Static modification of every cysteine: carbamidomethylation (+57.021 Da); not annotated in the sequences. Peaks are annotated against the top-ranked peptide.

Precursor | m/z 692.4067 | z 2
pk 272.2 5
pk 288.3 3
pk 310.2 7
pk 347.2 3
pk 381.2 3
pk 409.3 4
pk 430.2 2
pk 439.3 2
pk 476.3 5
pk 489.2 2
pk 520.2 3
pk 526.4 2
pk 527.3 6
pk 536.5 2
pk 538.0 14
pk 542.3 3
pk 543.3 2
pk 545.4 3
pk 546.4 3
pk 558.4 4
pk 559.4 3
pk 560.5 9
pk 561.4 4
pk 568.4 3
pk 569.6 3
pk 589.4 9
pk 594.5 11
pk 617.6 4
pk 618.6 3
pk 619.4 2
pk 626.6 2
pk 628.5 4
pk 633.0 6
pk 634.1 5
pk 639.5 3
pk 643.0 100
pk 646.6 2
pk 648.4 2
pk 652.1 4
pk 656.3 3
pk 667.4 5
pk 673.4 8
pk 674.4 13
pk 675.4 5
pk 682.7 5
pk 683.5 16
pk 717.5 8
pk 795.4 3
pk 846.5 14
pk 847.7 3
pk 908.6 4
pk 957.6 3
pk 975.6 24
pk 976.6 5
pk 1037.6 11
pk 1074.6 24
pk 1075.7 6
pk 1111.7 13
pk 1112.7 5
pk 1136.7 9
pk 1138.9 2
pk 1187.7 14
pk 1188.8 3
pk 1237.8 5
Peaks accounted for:
347.2: y3 +VTK
476.3: y4 +E
589.4: y5 +L
717.5: y6 +K
846.5: y7 +E
975.6: y8 +E
1074.6: y9 +V
538.0: y9²⁺
1187.7: y10 +I
594.5: y10²⁺
643.0: y11²⁺ +P
310.2: b3 +VPI
409.3: b4 +V
667.4: b6 +EE
908.6: b8 +KL
1037.6: b9 +E
1136.7: b10 +V
1237.8: b11 +T
957.6: y8-H2O
683.5: prec-H2O²⁺
847.7: y7 iso1
976.6: y8 iso1
1075.7: y9 iso1
1188.8: y10 iso1
Interpretation: VPIVEEKLEVTK
Conf.: 99%
PTMs: none | Mass error: -2.3 ppm | From protein: Stress response protein YsnF (ysnF, P94560) | Protein positions: 213-224 | Species: Bacillus subtilis | Measured neutral mass: 1382.799 Da | Order taken from the database: none

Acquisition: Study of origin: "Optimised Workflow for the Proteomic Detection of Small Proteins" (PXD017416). The sample was obtained from Bacillus subtilis subsp. subtilis str. 168. The sample was digested using trypsin. Method used for fragmentation: CID. The fragment scans are low resolution (about ±0.5 m/z).